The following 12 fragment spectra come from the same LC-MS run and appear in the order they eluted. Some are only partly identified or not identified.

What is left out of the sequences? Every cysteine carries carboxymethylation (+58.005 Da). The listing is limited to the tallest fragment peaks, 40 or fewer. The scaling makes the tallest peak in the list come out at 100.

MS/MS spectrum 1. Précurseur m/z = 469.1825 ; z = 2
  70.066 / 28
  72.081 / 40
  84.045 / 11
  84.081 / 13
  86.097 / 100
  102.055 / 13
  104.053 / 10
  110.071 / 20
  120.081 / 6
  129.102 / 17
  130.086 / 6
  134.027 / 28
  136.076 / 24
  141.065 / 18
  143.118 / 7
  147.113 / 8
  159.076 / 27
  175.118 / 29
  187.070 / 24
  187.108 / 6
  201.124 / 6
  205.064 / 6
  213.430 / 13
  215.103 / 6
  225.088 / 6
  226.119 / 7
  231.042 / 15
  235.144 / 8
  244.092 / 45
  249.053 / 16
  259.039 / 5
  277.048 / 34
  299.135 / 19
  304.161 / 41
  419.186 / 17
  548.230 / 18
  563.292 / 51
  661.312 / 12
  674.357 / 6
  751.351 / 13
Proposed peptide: CDLEDER, 0.99
Molecular formula: C35H56N10O18S | Calculated monoisotopic mass: 936.3495 Da | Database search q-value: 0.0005
Peak identities:
  70.066 / 28 [none]
  72.081 / 40 [none]
  84.045 / 11 [immonium E-H2O]
  84.081 / 13 [none]
  86.097 / 100 [immonium L/I]
  102.055 / 13 [immonium E]
  104.053 / 10 [none]
  110.071 / 20 [none]
  120.081 / 6 [none]
  129.102 / 17 [none]
  130.086 / 6 [none]
  134.027 / 28 [a1]
  136.076 / 24 [none]
  141.065 / 18 [none]
  143.118 / 7 [none]
  147.113 / 8 [none]
  159.076 / 27 [none]
  175.118 / 29 [y1]
  187.070 / 24 [none]
  187.108 / 6 [none]
  201.124 / 6 [none]
  205.064 / 6 [none]
  213.430 / 13 [none]
  215.103 / 6 [none]
  225.088 / 6 [none]
  226.119 / 7 [none]
  231.042 / 15 [none]
  235.144 / 8 [none]
  244.092 / 45 [none]
  249.053 / 16 [a2]
  259.039 / 5 [b2-H2O]
  277.048 / 34 [b2]
  299.135 / 19 [none]
  304.161 / 41 [y2]
  419.186 / 17 [y3]
  548.230 / 18 [y4]
  563.292 / 51 [none]
  661.312 / 12 [y5]
  674.357 / 6 [none]
  751.351 / 13 [none]

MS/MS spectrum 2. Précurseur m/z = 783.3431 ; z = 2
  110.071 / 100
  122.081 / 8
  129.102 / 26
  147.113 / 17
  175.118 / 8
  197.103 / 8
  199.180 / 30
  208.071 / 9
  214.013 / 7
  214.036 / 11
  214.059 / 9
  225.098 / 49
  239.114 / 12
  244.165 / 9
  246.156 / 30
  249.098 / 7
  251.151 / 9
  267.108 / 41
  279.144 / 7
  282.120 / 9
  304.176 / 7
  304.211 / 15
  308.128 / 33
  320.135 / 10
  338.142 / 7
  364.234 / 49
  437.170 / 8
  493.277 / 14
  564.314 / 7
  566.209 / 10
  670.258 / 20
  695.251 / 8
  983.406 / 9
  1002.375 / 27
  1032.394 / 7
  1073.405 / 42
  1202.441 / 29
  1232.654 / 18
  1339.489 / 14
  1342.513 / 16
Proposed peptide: IIHEAGYSEEECK, 0.99
Molecular formula: C66H100N16O26S | Calculated monoisotopic mass: 1564.6715 Da | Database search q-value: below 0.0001
Peak identities:
  110.071 / 100 [immonium H]
  122.081 / 8 [none]
  129.102 / 26 [y1-H2O]
  147.113 / 17 [y1]
  175.118 / 8 [none]
  197.103 / 8 [none]
  199.180 / 30 [a2]
  208.071 / 9 [none]
  214.013 / 7 [none]
  214.036 / 11 [none]
  214.059 / 9 [none]
  225.098 / 49 [none]
  239.114 / 12 [int HE-CO]
  244.165 / 9 [none]
  246.156 / 30 [none]
  249.098 / 7 [int HE-H2O]
  251.151 / 9 [int IH]
  267.108 / 41 [int HE]
  279.144 / 7 [none]
  282.120 / 9 [none]
  304.176 / 7 [none]
  304.211 / 15 [none]
  308.128 / 33 [y2]
  320.135 / 10 [none]
  338.142 / 7 [none]
  364.234 / 49 [b3]
  437.170 / 8 [y3]
  493.277 / 14 [b4]
  564.314 / 7 [b5]
  566.209 / 10 [y4]
  670.258 / 20 [y11²⁺]
  695.251 / 8 [y5]
  983.406 / 9 [none]
  1002.375 / 27 [y8]
  1032.394 / 7 [none]
  1073.405 / 42 [y9]
  1202.441 / 29 [y10]
  1232.654 / 18 [none]
  1339.489 / 14 [y11]
  1342.513 / 16 [none]

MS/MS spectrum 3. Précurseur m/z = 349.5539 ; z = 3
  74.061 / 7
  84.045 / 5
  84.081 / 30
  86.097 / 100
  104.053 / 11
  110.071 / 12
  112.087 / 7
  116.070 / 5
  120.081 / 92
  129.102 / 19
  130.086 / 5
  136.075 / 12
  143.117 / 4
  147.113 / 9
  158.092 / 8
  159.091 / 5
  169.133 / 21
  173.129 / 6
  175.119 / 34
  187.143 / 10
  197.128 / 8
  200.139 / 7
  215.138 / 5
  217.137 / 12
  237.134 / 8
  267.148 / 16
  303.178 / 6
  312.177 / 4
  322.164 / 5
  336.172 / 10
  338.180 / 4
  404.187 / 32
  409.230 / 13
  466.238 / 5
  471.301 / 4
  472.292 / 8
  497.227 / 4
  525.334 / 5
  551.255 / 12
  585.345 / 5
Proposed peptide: KPVLSLPHR, 0.99
Molecular formula: C48H83N15O11 | Calculated monoisotopic mass: 1045.6396 Da | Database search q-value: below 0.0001
Peak identities:
  74.061 / 7 [none]
  84.045 / 5 [none]
  84.081 / 30 [immonium K-NH3]
  86.097 / 100 [immonium L/I]
  104.053 / 11 [none]
  110.071 / 12 [immonium H]
  112.087 / 7 [immonium R-NH3]
  116.070 / 5 [none]
  120.081 / 92 [none]
  129.102 / 19 [none]
  130.086 / 5 [none]
  136.075 / 12 [none]
  143.117 / 4 [none]
  147.113 / 9 [none]
  158.092 / 8 [y1-NH3]
  159.091 / 5 [none]
  169.133 / 21 [none]
  173.129 / 6 [none]
  175.119 / 34 [y1]
  187.143 / 10 [none]
  197.128 / 8 [none]
  200.139 / 7 [none]
  215.138 / 5 [none]
  217.137 / 12 [none]
  237.134 / 8 [none]
  267.148 / 16 [none]
  303.178 / 6 [none]
  312.177 / 4 [y2]
  322.164 / 5 [none]
  336.172 / 10 [none]
  338.180 / 4 [none]
  404.187 / 32 [none]
  409.230 / 13 [y3]
  466.238 / 5 [none]
  471.301 / 4 [none]
  472.292 / 8 [none]
  497.227 / 4 [none]
  525.334 / 5 [b5]
  551.255 / 12 [none]
  585.345 / 5 [none]

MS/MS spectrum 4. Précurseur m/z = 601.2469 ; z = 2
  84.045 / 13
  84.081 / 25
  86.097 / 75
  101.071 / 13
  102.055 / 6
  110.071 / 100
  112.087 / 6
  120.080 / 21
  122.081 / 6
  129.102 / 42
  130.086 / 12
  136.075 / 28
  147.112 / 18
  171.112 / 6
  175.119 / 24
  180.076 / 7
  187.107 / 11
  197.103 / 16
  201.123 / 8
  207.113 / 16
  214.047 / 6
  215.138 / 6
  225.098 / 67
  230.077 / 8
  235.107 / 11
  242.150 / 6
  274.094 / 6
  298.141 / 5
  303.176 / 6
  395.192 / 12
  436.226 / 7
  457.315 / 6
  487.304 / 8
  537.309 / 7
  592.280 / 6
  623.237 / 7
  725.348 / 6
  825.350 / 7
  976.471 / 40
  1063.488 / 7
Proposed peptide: DGGFCEVCKK, 0.90
Molecular formula: C49H76N12O19S2 | Calculated monoisotopic mass: 1200.4791 Da | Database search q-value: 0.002 | Source protein: Prosaposin (PSAP, A0A5F4VZ74)
Peak identities:
  84.045 / 13 [immonium E-H2O]
  84.081 / 25 [immonium K-NH3]
  86.097 / 75 [none]
  101.071 / 13 [none]
  102.055 / 6 [immonium E]
  110.071 / 100 [none]
  112.087 / 6 [none]
  120.080 / 21 [immonium F]
  122.081 / 6 [none]
  129.102 / 42 [y1-H2O]
  130.086 / 12 [y1-NH3]
  136.075 / 28 [none]
  147.112 / 18 [y1]
  171.112 / 6 [none]
  175.119 / 24 [none]
  180.076 / 7 [none]
  187.107 / 11 [none]
  197.103 / 16 [none]
  201.123 / 8 [none]
  207.113 / 16 [none]
  214.047 / 6 [none]
  215.138 / 6 [none]
  225.098 / 67 [none]
  230.077 / 8 [b3]
  235.107 / 11 [none]
  242.150 / 6 [none]
  274.094 / 6 [none]
  298.141 / 5 [none]
  303.176 / 6 [none]
  395.192 / 12 [none]
  436.226 / 7 [y3]
  457.315 / 6 [none]
  487.304 / 8 [none]
  537.309 / 7 [none]
  592.280 / 6 [none]
  623.237 / 7 [none]
  725.348 / 6 [none]
  825.350 / 7 [y6]
  976.471 / 40 [none]
  1063.488 / 7 [none]

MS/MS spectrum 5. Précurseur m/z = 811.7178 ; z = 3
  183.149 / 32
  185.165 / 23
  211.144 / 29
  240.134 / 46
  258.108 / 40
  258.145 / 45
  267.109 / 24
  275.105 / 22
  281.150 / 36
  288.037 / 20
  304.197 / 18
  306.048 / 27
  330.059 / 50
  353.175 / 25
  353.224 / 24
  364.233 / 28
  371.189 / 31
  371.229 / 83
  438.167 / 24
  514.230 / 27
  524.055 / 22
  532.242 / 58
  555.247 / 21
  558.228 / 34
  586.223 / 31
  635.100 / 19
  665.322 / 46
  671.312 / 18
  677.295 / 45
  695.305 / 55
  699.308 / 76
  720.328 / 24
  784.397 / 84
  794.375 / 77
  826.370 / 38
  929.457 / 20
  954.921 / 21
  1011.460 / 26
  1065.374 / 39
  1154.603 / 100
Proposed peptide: GGSPIIQEPDEPSEHREESSPR, 0.60 / something unlisted, 0.40
Peak identities:
  183.149 / 32 [none]
  185.165 / 23 [none]
  211.144 / 29 [none]
  240.134 / 46 [none]
  258.108 / 40 [none]
  258.145 / 45 [none]
  267.109 / 24 [none]
  275.105 / 22 [none]
  281.150 / 36 [none]
  288.037 / 20 [none]
  304.197 / 18 [none]
  306.048 / 27 [none]
  330.059 / 50 [none]
  353.175 / 25 [none]
  353.224 / 24 [none]
  364.233 / 28 [none]
  371.189 / 31 [none]
  371.229 / 83 [none]
  438.167 / 24 [none]
  514.230 / 27 [none]
  524.055 / 22 [none]
  532.242 / 58 [none]
  555.247 / 21 [y9-NH3²⁺]
  558.228 / 34 [none]
  586.223 / 31 [none]
  635.100 / 19 [none]
  665.322 / 46 [none]
  671.312 / 18 [none]
  677.295 / 45 [none]
  695.305 / 55 [none]
  699.308 / 76 [none]
  720.328 / 24 [y12²⁺]
  784.397 / 84 [none]
  794.375 / 77 [none]
  826.370 / 38 [y14²⁺]
  929.457 / 20 [none]
  954.921 / 21 [y16²⁺]
  1011.460 / 26 [y17²⁺]
  1065.374 / 39 [none]
  1154.603 / 100 [none]

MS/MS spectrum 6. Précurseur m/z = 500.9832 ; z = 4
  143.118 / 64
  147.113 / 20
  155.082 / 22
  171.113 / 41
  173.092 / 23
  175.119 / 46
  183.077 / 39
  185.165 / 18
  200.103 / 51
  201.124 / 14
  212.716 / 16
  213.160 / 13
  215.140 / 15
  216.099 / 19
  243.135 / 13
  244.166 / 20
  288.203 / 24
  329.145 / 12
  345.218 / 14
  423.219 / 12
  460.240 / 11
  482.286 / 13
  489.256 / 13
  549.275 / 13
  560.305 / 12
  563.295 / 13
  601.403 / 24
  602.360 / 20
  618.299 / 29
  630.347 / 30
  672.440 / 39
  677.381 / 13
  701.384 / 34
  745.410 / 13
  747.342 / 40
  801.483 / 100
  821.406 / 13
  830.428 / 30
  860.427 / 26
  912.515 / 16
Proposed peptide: SQPGLCNMYKDSHHAVR, 0.90
Molecular formula: C83H129N27O27S2 | Calculated monoisotopic mass: 1999.8993 Da | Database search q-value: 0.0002 | Source protein: Myelin basic protein (MBP, A0A5F4WE24)
Peak identities:
  143.118 / 64 [none]
  147.113 / 20 [none]
  155.082 / 22 [none]
  171.113 / 41 [none]
  173.092 / 23 [none]
  175.119 / 46 [y1]
  183.077 / 39 [none]
  185.165 / 18 [none]
  200.103 / 51 [none]
  201.124 / 14 [none]
  212.716 / 16 [none]
  213.160 / 13 [none]
  215.140 / 15 [none]
  216.099 / 19 [b2]
  243.135 / 13 [none]
  244.166 / 20 [none]
  288.203 / 24 [none]
  329.145 / 12 [none]
  345.218 / 14 [none]
  423.219 / 12 [none]
  460.240 / 11 [none]
  482.286 / 13 [y4]
  489.256 / 13 [none]
  549.275 / 13 [none]
  560.305 / 12 [none]
  563.295 / 13 [none]
  601.403 / 24 [none]
  602.360 / 20 [none]
  618.299 / 29 [none]
  630.347 / 30 [none]
  672.440 / 39 [none]
  677.381 / 13 [none]
  701.384 / 34 [none]
  745.410 / 13 [none]
  747.342 / 40 [none]
  801.483 / 100 [none]
  821.406 / 13 [y7]
  830.428 / 30 [none]
  860.427 / 26 [none]
  912.515 / 16 [none]
Another precursor seems to contribute: GLEAGLDTPK [z=2] - y1 147.113, b2 171.113, y2 244.166, y4 460.240, y6 630.347, y7 701.384, y8 830.428

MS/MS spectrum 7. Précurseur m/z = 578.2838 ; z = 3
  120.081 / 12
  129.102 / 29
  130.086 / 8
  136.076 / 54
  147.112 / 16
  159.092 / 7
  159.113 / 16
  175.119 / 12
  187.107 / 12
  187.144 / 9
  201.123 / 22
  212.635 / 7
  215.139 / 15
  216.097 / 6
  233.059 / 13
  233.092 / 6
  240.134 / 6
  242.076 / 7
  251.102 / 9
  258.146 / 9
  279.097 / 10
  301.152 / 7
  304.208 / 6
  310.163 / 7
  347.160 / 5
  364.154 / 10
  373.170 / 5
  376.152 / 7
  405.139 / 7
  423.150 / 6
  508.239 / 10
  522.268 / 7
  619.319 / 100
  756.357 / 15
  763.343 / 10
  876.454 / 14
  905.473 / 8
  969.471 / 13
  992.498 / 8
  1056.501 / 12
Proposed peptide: NEKLEWAVDDEEKK, 0.60 / something unlisted, 0.40
Peak identities:
  120.081 / 12 [none]
  129.102 / 29 [y1-H2O]
  130.086 / 8 [y1-NH3]
  136.076 / 54 [none]
  147.112 / 16 [y1]
  159.092 / 7 [immonium W]
  159.113 / 16 [none]
  175.119 / 12 [none]
  187.107 / 12 [none]
  187.144 / 9 [none]
  201.123 / 22 [none]
  212.635 / 7 [none]
  215.139 / 15 [none]
  216.097 / 6 [a2]
  233.059 / 13 [none]
  233.092 / 6 [none]
  240.134 / 6 [none]
  242.076 / 7 [none]
  251.102 / 9 [none]
  258.146 / 9 [y4-H2O²⁺]
  279.097 / 10 [none]
  301.152 / 7 [none]
  304.208 / 6 [none]
  310.163 / 7 [none]
  347.160 / 5 [none]
  364.154 / 10 [none]
  373.170 / 5 [y6-H2O²⁺]
  376.152 / 7 [none]
  405.139 / 7 [none]
  423.150 / 6 [none]
  508.239 / 10 [none]
  522.268 / 7 [none]
  619.319 / 100 [none]
  756.357 / 15 [none]
  763.343 / 10 [y6]
  876.454 / 14 [none]
  905.473 / 8 [none]
  969.471 / 13 [none]
  992.498 / 8 [none]
  1056.501 / 12 [none]

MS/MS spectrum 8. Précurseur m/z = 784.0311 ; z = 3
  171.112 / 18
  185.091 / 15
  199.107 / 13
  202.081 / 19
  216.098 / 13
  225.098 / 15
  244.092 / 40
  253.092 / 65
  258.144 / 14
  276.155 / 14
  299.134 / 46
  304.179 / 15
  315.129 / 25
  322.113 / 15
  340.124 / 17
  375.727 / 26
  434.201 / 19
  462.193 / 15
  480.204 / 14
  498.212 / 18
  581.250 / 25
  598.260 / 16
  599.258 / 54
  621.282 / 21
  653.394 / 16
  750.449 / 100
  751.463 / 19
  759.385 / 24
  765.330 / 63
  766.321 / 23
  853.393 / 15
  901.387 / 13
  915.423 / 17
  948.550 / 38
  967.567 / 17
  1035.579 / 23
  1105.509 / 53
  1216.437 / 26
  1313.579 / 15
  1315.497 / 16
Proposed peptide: SNSQSDSHDEEVSPTPPNPVVK, 0.90
Molecular formula: C97H152N28O40 | Calculated monoisotopic mass: 2349.0721 Da | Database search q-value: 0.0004 | Source protein: Protein kinase cAMP-dependent type I regulatory subunit beta (PRKAR1B, F6QGT4)
Peak identities:
  171.112 / 18 [none]
  185.091 / 15 [none]
  199.107 / 13 [none]
  202.081 / 19 [b2]
  216.098 / 13 [none]
  225.098 / 15 [none]
  244.092 / 40 [none]
  253.092 / 65 [none]
  258.144 / 14 [none]
  276.155 / 14 [none]
  299.134 / 46 [none]
  304.179 / 15 [none]
  315.129 / 25 [none]
  322.113 / 15 [int DSH-H2O]
  340.124 / 17 [int DSH]
  375.727 / 26 [y7²⁺]
  434.201 / 19 [none]
  462.193 / 15 [none]
  480.204 / 14 [none]
  498.212 / 18 [none]
  581.250 / 25 [none]
  598.260 / 16 [none]
  599.258 / 54 [none]
  621.282 / 21 [none]
  653.394 / 16 [y6]
  750.449 / 100 [y7]
  751.463 / 19 [none]
  759.385 / 24 [none]
  765.330 / 63 [none]
  766.321 / 23 [none]
  853.393 / 15 [none]
  901.387 / 13 [none]
  915.423 / 17 [y17-NH3²⁺]
  948.550 / 38 [y9]
  967.567 / 17 [none]
  1035.579 / 23 [y10]
  1105.509 / 53 [none]
  1216.437 / 26 [b11]
  1313.579 / 15 [none]
  1315.497 / 16 [b12]

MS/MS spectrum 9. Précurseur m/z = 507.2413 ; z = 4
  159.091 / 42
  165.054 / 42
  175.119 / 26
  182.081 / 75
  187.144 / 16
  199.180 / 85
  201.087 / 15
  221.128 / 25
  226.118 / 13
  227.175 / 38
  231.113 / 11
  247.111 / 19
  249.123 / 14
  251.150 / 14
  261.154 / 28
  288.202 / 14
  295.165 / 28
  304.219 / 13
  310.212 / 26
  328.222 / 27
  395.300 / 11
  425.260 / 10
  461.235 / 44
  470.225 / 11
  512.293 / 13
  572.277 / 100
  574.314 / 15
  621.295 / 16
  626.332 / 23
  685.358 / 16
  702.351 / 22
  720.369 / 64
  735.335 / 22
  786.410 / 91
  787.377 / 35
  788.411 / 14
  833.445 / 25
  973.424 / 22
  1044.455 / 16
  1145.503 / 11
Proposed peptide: KVDKNDEAEYVCIAENK, 0.90
Molecular formula: C85H136N22O33S | Calculated monoisotopic mass: 2024.9361 Da | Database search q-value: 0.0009 | Source protein: Neural cell adhesion molecule 1 (NCAM1, A0A2R8PJF0)
Peak identities:
  159.091 / 42 [none]
  165.054 / 42 [none]
  175.119 / 26 [none]
  182.081 / 75 [none]
  187.144 / 16 [none]
  199.180 / 85 [none]
  201.087 / 15 [none]
  221.128 / 25 [none]
  226.118 / 13 [none]
  227.175 / 38 [none]
  231.113 / 11 [none]
  247.111 / 19 [none]
  249.123 / 14 [none]
  251.150 / 14 [none]
  261.154 / 28 [y2]
  288.202 / 14 [none]
  295.165 / 28 [none]
  304.219 / 13 [none]
  310.212 / 26 [none]
  328.222 / 27 [none]
  395.300 / 11 [none]
  425.260 / 10 [none]
  461.235 / 44 [y4]
  470.225 / 11 [none]
  512.293 / 13 [none]
  572.277 / 100 [none]
  574.314 / 15 [y5]
  621.295 / 16 [none]
  626.332 / 23 [none]
  685.358 / 16 [none]
  702.351 / 22 [none]
  720.369 / 64 [none]
  735.335 / 22 [y6]
  786.410 / 91 [none]
  787.377 / 35 [none]
  788.411 / 14 [none]
  833.445 / 25 [none]
  973.424 / 22 [none]
  1044.455 / 16 [none]
  1145.503 / 11 [none]

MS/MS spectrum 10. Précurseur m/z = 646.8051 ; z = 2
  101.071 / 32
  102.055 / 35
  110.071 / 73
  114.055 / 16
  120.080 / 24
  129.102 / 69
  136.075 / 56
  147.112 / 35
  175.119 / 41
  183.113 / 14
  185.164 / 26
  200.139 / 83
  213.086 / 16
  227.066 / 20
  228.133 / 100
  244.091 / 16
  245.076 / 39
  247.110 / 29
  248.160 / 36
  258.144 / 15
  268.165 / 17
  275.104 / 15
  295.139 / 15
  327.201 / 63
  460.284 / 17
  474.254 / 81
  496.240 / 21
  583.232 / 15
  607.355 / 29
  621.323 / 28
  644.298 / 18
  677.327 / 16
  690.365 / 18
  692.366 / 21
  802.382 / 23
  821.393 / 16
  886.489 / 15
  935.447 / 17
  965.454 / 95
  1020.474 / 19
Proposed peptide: ICNQVLVCER, 0.90
Molecular formula: C52H89N15O19S2 | Calculated monoisotopic mass: 1291.5901 Da | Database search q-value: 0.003
Peak identities:
  101.071 / 32 [immonium Q]
  102.055 / 35 [immonium E]
  110.071 / 73 [none]
  114.055 / 16 [none]
  120.080 / 24 [none]
  129.102 / 69 [none]
  136.075 / 56 [none]
  147.112 / 35 [none]
  175.119 / 41 [y1]
  183.113 / 14 [none]
  185.164 / 26 [none]
  200.139 / 83 [none]
  213.086 / 16 [none]
  227.066 / 20 [none]
  228.133 / 100 [none]
  244.091 / 16 [none]
  245.076 / 39 [none]
  247.110 / 29 [a2]
  248.160 / 36 [none]
  258.144 / 15 [none]
  268.165 / 17 [none]
  275.104 / 15 [b2]
  295.139 / 15 [none]
  327.201 / 63 [none]
  460.284 / 17 [none]
  474.254 / 81 [none]
  496.240 / 21 [none]
  583.232 / 15 [none]
  607.355 / 29 [none]
  621.323 / 28 [none]
  644.298 / 18 [none]
  677.327 / 16 [y5]
  690.365 / 18 [none]
  692.366 / 21 [none]
  802.382 / 23 [none]
  821.393 / 16 [none]
  886.489 / 15 [none]
  935.447 / 17 [none]
  965.454 / 95 [none]
  1020.474 / 19 [none]

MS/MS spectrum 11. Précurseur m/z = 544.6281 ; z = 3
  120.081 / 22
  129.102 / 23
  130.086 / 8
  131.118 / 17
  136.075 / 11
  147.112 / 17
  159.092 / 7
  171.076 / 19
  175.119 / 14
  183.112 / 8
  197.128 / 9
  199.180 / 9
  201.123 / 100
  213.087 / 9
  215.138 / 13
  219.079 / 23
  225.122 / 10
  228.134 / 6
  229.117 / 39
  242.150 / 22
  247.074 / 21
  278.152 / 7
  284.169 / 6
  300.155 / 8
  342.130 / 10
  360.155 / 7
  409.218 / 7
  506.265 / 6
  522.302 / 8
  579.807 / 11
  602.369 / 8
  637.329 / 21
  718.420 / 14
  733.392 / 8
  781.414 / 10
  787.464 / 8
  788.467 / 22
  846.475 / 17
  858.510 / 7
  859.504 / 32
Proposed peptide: LRPIDADTIDIYAR, 0.90
Molecular formula: C72H118N20O23 | Calculated monoisotopic mass: 1630.8679 Da | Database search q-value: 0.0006
Peak identities:
  120.081 / 22 [none]
  129.102 / 23 [none]
  130.086 / 8 [none]
  131.118 / 17 [none]
  136.075 / 11 [immonium Y]
  147.112 / 17 [none]
  159.092 / 7 [none]
  171.076 / 19 [none]
  175.119 / 14 [y1]
  183.112 / 8 [none]
  197.128 / 9 [none]
  199.180 / 9 [none]
  201.123 / 100 [none]
  213.087 / 9 [none]
  215.138 / 13 [none]
  219.079 / 23 [none]
  225.122 / 10 [none]
  228.134 / 6 [none]
  229.117 / 39 [none]
  242.150 / 22 [none]
  247.074 / 21 [none]
  278.152 / 7 [none]
  284.169 / 6 [none]
  300.155 / 8 [none]
  342.130 / 10 [none]
  360.155 / 7 [none]
  409.218 / 7 [y3]
  506.265 / 6 [none]
  522.302 / 8 [y4]
  579.807 / 11 [none]
  602.369 / 8 [none]
  637.329 / 21 [y5]
  718.420 / 14 [none]
  733.392 / 8 [y6-NH3]
  781.414 / 10 [b7]
  787.464 / 8 [none]
  788.467 / 22 [none]
  846.475 / 17 [none]
  858.510 / 7 [none]
  859.504 / 32 [none]

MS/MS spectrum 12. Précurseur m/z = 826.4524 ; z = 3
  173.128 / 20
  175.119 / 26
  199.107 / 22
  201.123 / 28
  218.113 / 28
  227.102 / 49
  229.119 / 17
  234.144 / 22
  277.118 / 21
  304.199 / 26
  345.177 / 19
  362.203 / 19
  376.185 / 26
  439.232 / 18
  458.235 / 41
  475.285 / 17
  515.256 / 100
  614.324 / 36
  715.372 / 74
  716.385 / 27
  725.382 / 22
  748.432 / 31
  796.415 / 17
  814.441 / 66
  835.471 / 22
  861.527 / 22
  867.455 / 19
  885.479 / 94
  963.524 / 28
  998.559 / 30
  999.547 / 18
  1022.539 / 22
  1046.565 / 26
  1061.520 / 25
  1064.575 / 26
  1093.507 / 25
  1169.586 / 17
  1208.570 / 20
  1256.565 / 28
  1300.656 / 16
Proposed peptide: TVLAHVDVQTLSSQLAVTVGPGER, 0.99
Molecular formula: C107H181N31O36 | Calculated monoisotopic mass: 2476.3286 Da | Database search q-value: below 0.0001 | Source protein: Immunoglobulin superfamily member 8 (IGSF8, A0A5F4WKF3)
Peak identities:
  173.128 / 20 [a2]
  175.119 / 26 [y1]
  199.107 / 22 [none]
  201.123 / 28 [b2]
  218.113 / 28 [none]
  227.102 / 49 [none]
  229.119 / 17 [none]
  234.144 / 22 [none]
  277.118 / 21 [none]
  304.199 / 26 [none]
  345.177 / 19 [none]
  362.203 / 19 [none]
  376.185 / 26 [none]
  439.232 / 18 [none]
  458.235 / 41 [y4]
  475.285 / 17 [none]
  515.256 / 100 [y5]
  614.324 / 36 [y6]
  715.372 / 74 [y7]
  716.385 / 27 [none]
  725.382 / 22 [none]
  748.432 / 31 [none]
  796.415 / 17 [none]
  814.441 / 66 [y8]
  835.471 / 22 [b8]
  861.527 / 22 [none]
  867.455 / 19 [none]
  885.479 / 94 [y9]
  963.524 / 28 [b9]
  998.559 / 30 [y10]
  999.547 / 18 [none]
  1022.539 / 22 [none]
  1046.565 / 26 [b10-H2O]
  1061.520 / 25 [none]
  1064.575 / 26 [b10]
  1093.507 / 25 [none]
  1169.586 / 17 [none]
  1208.570 / 20 [none]
  1256.565 / 28 [none]
  1300.656 / 16 [none]
Another precursor seems to contribute: ITHSPLVICFPEYTGANKYDEAASYIQSK [z=4] - y2 234.144, y3 362.203, b4 439.232, y4 475.285, y6 725.382, b7 748.432, y7 796.415, y8 867.455, b9 1022.539

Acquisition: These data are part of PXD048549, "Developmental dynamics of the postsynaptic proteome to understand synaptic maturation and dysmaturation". The study's record names Callithrix jacchus and Mus musculus. Postsynaptic density purified by differential and sucrose gradient centrifugation; reduction, carboxymethylation, desalting, trypsin digestion; nano-LC C18 250 min gradient on Q Exactive HF-X, positive mode, top-10 data-dependent acquisition, label-free quantification. Sample conditions: health: normal; time: adult; extract: postsynaptic density fraction. Proteolysis was carried out with trypsin. Fragmentation: HCD; instrument: Q Exactive HF-X.